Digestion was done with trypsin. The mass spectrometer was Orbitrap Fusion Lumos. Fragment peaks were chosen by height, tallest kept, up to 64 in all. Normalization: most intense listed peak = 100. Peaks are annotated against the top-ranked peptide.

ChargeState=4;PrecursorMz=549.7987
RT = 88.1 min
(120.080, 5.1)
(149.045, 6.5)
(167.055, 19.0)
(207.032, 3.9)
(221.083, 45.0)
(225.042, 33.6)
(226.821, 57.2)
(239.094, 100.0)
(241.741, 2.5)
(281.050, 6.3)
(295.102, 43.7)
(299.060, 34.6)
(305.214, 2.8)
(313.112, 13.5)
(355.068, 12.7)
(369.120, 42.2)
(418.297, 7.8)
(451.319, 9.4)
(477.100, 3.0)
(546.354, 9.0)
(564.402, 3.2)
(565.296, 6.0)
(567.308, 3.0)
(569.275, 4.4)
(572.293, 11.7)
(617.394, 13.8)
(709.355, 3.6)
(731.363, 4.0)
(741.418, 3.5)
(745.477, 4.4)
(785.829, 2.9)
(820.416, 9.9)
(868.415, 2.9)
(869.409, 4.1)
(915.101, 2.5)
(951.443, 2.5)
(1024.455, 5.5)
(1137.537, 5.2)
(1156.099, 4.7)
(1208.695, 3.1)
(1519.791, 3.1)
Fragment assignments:
b3	617.394
y4	572.293
b2	546.354
b1	418.297
y8	1024.455
y9	1137.537
y9++	569.275
y5	709.355
whole tag	305.214
Peptide matches:
1. [TMTpro]-IQALESILDAEHPNWR, fairly high
Modifications: a TMTpro tag on the N-terminus; Precursor error: -0.1 ppm; Matched intensity: 11%; Bond coverage: 7 of 15; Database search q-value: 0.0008; Order not shown by the fragments: L4-I7, D9-E11, P13-R16